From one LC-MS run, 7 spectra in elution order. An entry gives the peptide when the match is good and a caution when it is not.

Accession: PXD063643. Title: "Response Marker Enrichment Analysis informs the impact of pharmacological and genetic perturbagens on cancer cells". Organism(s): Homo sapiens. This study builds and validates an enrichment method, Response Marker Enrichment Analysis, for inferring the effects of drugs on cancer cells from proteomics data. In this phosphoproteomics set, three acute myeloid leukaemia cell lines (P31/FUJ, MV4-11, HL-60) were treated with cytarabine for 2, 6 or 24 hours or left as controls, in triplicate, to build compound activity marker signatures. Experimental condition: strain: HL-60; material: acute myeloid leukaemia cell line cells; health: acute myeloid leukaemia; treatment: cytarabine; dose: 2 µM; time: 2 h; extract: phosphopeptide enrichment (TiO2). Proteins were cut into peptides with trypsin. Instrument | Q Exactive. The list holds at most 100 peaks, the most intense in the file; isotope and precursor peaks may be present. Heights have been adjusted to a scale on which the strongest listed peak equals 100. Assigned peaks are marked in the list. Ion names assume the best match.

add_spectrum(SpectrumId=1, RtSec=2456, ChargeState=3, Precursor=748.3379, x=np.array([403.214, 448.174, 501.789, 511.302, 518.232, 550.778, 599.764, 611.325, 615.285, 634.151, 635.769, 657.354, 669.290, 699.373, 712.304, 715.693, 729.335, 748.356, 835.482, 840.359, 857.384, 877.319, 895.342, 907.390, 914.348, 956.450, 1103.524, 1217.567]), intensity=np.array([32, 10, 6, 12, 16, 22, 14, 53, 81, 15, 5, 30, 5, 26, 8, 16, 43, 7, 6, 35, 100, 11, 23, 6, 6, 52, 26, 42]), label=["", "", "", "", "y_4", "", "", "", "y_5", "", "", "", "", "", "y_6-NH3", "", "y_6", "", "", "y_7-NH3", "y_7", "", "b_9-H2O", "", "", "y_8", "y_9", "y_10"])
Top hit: QDSSTGSYSINFVQNPNNN(+0.98)R
Certainty: uncertain
Next best: QDSSTGSYSINFVQNPN(+0.98)NNR [outside chance]; QDSSTGSYSINFVQNPNN(+0.98)NR [outside chance]

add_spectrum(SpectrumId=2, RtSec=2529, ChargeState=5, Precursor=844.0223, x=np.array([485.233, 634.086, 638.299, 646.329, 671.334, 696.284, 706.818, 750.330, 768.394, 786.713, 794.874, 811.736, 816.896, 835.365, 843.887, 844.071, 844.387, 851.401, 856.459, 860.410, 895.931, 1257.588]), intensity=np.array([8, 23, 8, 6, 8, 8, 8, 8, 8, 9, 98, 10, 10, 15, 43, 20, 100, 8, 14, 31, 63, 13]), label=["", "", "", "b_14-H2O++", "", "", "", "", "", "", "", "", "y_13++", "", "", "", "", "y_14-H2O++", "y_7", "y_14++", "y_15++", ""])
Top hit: SVLVHAGSQGQSSALLHPSPTNQQASPVIHYS(+79.97)PTNQQLR with an M+1 precursor
Certainty: outside chance
Next best: SVLVHAGSQGQSSALLHPSPTNQQASPVIHY(+79.97)SPTNQQLR with an M+1 precursor [outside chance]

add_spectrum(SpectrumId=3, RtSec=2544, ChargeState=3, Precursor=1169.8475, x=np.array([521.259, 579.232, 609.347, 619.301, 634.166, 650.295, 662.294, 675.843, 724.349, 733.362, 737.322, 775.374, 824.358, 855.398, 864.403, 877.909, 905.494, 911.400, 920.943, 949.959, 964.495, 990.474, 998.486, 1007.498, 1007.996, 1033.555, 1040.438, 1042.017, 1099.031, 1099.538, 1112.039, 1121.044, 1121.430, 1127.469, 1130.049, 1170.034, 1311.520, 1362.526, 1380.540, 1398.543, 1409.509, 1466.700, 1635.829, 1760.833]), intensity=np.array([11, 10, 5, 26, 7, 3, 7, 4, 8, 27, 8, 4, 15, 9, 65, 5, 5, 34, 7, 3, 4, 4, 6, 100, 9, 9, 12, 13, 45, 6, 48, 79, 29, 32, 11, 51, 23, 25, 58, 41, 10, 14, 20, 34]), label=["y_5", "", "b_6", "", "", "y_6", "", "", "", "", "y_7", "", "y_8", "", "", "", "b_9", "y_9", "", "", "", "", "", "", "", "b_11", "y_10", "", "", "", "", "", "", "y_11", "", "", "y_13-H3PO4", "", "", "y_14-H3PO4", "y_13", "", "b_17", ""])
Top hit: VAPGQRPAQGATGTDLDFDLSS(+79.97)DSESSSESEGTK with an M+1 precursor
Certainty: favoured
Next best: VAPGQRPAQGATGTDLDFDLS(+79.97)SDSESSSESEGTK with an M+1 precursor [outside chance]

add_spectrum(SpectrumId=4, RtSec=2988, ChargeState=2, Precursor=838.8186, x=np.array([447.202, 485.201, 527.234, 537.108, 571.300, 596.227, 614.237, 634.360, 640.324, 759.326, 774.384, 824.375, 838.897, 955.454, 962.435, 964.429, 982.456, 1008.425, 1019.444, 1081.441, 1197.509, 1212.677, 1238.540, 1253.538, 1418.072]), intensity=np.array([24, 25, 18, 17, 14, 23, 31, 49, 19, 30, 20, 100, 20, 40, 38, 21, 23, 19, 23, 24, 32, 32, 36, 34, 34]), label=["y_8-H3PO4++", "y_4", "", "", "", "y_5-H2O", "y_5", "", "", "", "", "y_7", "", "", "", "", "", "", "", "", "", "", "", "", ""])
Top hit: SFFSGC(+57.02)S(+79.97)PIEEEAH
Certainty: favoured
Next best: SFFS(+79.97)GC(+57.02)SPIEEEAH [outside chance]

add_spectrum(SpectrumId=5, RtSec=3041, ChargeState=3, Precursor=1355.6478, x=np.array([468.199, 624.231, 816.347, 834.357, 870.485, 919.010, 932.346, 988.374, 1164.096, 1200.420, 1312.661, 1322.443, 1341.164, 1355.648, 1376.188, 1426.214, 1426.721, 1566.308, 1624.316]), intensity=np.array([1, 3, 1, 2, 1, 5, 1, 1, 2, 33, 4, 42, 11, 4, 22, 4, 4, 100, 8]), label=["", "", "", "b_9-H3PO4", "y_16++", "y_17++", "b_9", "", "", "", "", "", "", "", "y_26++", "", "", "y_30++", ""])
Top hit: APES(+79.97)PPSADPALVAGPAEEAEC(+57.02)PPPRQPQPAQNVLAAPR with an M+2 precursor
Certainty: uncertain
Next best: APESPPS(+79.97)ADPALVAGPAEEAEC(+57.02)PPPRQPQPAQNVLAAPR with an M+2 precursor [outside chance]

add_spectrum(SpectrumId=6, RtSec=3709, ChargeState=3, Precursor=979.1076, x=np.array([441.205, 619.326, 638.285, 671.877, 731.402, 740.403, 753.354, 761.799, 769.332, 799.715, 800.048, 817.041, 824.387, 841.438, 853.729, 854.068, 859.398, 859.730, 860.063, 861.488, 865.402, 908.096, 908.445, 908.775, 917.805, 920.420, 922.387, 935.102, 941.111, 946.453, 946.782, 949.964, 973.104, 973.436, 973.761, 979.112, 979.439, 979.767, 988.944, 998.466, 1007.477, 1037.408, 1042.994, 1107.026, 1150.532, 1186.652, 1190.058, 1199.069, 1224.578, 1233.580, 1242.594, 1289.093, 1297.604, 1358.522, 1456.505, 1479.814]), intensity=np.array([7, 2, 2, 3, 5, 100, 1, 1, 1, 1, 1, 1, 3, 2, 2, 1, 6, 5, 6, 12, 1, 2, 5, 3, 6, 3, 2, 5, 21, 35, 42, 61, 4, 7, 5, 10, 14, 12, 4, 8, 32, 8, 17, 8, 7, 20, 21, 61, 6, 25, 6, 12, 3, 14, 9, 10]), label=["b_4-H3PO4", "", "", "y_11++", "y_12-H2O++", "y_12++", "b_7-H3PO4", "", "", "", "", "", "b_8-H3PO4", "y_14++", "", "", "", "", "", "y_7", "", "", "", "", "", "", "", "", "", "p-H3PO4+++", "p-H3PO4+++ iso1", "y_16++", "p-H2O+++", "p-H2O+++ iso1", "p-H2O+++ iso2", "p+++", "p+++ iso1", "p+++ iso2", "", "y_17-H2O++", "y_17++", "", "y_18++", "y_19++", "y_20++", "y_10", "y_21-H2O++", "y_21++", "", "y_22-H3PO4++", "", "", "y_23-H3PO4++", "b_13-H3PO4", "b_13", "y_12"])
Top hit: DKQS(+79.97)PSQAN(+0.98)GC(+57.02)SDHRPIDILEMLSR
Certainty: probable
Next best: none
Intensity explained: 83%

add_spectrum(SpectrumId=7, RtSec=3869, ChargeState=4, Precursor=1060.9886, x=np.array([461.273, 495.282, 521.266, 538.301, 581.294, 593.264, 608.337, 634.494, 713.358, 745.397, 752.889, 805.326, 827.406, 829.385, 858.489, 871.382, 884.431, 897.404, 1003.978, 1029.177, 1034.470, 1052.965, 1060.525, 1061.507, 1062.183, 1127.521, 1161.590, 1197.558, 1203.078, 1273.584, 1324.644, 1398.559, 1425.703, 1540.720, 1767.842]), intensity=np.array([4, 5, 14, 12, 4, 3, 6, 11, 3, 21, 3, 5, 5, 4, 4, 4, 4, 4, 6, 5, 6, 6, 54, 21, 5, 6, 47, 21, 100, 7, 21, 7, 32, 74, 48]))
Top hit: no reliable match